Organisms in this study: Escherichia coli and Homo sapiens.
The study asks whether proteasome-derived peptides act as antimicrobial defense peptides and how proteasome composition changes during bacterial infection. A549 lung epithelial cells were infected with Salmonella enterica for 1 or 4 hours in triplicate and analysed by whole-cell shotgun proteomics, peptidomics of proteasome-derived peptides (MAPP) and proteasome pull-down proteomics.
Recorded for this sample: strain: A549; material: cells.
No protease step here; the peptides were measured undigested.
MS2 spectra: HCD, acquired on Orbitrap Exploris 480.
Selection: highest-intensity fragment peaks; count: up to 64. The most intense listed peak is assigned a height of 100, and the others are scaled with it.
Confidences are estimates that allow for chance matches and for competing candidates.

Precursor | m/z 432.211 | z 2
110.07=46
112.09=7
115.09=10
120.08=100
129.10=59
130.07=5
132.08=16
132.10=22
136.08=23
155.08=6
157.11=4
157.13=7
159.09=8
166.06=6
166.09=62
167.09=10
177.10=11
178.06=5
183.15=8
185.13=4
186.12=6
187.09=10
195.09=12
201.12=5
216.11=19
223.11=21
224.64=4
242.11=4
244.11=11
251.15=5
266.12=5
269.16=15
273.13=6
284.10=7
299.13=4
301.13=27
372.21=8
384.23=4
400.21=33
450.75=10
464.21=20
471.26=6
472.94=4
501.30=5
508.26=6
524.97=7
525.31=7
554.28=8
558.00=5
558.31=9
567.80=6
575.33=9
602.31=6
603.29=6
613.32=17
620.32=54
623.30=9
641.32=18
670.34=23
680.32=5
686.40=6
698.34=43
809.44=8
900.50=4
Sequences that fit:
  GWRPGSGF	99%
PTMs: none | Calculated monoisotopic mass: 862.4086 Da | Matched intensity: 53% | Backbone bonds with an ion: 5 of 7 | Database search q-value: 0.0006 | Organism: Homo sapiens | Measured neutral mass: 862.407 Da | Residues whose order the peaks leave open: G1-W2, P4-G5
Peak annotations: immonium R-NH3 112.09, immonium F 120.08, internal-PG 155.08, immonium W 159.09, y1 166.09, a2 216.11, y2 223.11, internal-PGS 242.11, b2 244.11, internal-PGSG 299.13, a3 372.21, b3 400.21, y5 464.21, b5 554.28, y6-H2O 602.31, y6-NH3 603.29, a6 613.32, y6 620.32, b6-H2O 623.30, b6 641.32, a7 670.34, b7-H2O 680.32, b7 698.34